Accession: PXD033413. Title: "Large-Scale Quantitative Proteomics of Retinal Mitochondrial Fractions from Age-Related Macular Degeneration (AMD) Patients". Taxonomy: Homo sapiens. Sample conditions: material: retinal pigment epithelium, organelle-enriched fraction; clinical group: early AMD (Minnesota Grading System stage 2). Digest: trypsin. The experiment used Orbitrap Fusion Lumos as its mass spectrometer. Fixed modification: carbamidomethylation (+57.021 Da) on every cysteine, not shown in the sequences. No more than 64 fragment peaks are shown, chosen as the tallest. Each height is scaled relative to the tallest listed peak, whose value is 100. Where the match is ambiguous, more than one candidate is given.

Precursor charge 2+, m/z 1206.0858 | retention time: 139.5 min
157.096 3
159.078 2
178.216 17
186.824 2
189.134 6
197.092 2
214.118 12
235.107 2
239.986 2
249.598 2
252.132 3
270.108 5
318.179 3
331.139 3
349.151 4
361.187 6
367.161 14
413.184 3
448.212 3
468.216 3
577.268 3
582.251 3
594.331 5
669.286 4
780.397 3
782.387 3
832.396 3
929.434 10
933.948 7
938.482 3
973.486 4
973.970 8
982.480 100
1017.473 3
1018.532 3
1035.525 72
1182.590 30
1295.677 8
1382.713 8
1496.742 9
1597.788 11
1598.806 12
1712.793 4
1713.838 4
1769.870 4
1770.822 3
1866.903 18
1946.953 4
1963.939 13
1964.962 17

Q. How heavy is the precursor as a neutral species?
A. 2410.157 Da, where the mass equals 2 times (m/z − 1.00728).

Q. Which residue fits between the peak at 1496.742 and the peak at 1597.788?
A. The gap comes to 101.046. The residue that fits is threonine (T), residue mass 101.048.

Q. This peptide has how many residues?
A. It has 21 residues.

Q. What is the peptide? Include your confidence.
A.
* VNFSPPGDTNSLFPGTWYLER[+14.0157] (prob. 85%)
* something else (prob. 15%)

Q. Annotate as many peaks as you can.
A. GT internal = 159.078, y_1 = 189.134, b_2-17 = 197.092, b_2 = 214.118, FS internal = 235.107, PPG internal = 252.132, PGD internal = 270.108, y_2 = 318.179, NFS-18 internal = 331.139, NFS internal = 349.151, b_3 = 361.187, PPGD internal = 367.161, b_4 = 448.212, PPGDTN internal = 582.251, y_4 = 594.331, y_5 = 780.397, y_16^2 = 933.948, y_7 = 938.482, y_17-18^2 = 973.486, y_17-17^2 = 973.970, y_17^2 = 982.480, y_18-17^2 = 1017.473, y_8 = 1035.525, y_9 = 1182.590, y_10 = 1295.677, y_11 = 1382.713, y_12 = 1496.742, y_13 = 1597.788, y_15 = 1769.870, y_16 = 1866.903, y_17-17 = 1946.953, y_17 = 1963.939

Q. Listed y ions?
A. y1, y2, y4, y5, y7, y8, y9, y10, y11, y12, y13, y15, y16 and y17.

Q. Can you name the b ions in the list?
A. b2, b3 and b4.

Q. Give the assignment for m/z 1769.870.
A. Identity of m/z 1769.870: y_15 - the last 15 residues (GDTNSLFPGTWYLER), charge 1+.